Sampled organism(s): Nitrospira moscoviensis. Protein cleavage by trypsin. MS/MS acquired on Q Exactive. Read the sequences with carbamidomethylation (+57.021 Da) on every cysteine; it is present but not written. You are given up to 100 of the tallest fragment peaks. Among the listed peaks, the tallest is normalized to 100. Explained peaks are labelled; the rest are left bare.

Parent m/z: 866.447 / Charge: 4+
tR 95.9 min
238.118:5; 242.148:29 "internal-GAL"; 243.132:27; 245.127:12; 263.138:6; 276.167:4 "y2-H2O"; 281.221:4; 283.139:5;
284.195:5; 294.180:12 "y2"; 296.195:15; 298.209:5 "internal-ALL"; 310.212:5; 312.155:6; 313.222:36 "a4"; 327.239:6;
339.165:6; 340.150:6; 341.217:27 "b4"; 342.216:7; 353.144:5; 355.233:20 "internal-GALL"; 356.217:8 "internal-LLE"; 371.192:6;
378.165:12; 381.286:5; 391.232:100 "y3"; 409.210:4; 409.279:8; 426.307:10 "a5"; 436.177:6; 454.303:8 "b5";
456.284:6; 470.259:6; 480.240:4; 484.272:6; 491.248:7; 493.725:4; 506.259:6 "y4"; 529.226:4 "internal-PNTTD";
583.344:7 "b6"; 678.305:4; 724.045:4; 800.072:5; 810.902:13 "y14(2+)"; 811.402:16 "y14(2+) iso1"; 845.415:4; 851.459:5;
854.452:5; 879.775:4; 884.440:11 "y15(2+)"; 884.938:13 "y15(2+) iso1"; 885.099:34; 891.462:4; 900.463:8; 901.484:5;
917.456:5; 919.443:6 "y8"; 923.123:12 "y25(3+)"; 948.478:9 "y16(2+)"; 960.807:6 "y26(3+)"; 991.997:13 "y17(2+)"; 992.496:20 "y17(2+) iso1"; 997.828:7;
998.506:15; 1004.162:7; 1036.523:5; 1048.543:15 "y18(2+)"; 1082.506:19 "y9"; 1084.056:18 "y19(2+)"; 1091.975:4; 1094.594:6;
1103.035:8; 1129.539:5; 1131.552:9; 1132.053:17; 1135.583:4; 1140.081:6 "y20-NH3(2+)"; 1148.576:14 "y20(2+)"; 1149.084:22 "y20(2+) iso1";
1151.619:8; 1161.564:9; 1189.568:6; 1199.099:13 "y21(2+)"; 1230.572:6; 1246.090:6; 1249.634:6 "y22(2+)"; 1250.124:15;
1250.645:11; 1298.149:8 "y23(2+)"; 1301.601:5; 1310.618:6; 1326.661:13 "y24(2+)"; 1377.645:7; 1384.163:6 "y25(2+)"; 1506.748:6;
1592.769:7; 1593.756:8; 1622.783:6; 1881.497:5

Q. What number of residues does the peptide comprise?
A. The peptide is 32 residues long.

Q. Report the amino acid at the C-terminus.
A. It is lysine (K).

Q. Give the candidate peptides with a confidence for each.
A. VGALLELDGPTTEALSKFPVRADYPNTTDPFK
Match confidence: 99%

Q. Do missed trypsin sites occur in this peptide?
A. The chain stayed uncut after K17 and R21, which makes 2.

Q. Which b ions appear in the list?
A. b4, b5 and b6.